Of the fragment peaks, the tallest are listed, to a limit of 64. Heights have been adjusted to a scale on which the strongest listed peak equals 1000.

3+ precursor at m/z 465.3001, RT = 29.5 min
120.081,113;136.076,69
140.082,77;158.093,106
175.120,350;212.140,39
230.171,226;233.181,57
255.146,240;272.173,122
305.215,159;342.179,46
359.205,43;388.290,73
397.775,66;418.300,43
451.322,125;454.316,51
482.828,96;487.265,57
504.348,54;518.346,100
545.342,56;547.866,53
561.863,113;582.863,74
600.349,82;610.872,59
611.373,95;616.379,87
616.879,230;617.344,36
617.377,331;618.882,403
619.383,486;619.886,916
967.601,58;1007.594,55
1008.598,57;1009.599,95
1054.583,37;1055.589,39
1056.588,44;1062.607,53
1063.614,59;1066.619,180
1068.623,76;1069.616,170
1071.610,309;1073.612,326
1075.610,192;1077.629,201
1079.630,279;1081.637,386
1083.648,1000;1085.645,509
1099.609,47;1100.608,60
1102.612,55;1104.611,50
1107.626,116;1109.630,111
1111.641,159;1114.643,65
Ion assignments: 175.120 -> y1, 272.173 -> y2, 359.205 -> y3, 487.265 -> y5, 600.349 -> y6, 397.775 -> b2^2, 454.316 -> b3^2, 482.828 -> b4^2, 518.346 -> b5^2, 561.863 -> b6^2, 158.093 -> y1-NH3, 255.146 -> y2-NH3, 342.179 -> y3-NH3, 305.215 -> cleaved tag
Likeliest peptide: [+304.2071]-GK[+304.2071]LGASPR
Posterior probability: 0.90
Also possible: none close
Modifications: a TMTpro tag on the N-terminus and a TMTpro tag on K2
Formula: C49[13C]14H110N14[15N]4O16
Calculated monoisotopic mass: 1392.8698 Da
Error: +6.2 ppm
Intensity explained: 16%
Protein: Sodium- and chloride-dependent GABA transporter 3 (Slc6a11, P31650)
Position in protein: 593-600
Protein's organism: Mus musculus

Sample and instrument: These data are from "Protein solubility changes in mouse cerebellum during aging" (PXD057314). Biological source: Mus musculus. Conditions of this sample: run type: fraction series; material: cerebellum; fraction: 20. The enzyme used for digestion was trypsin. Instrument and fragmentation method: Orbitrap Exploris 480, HCD.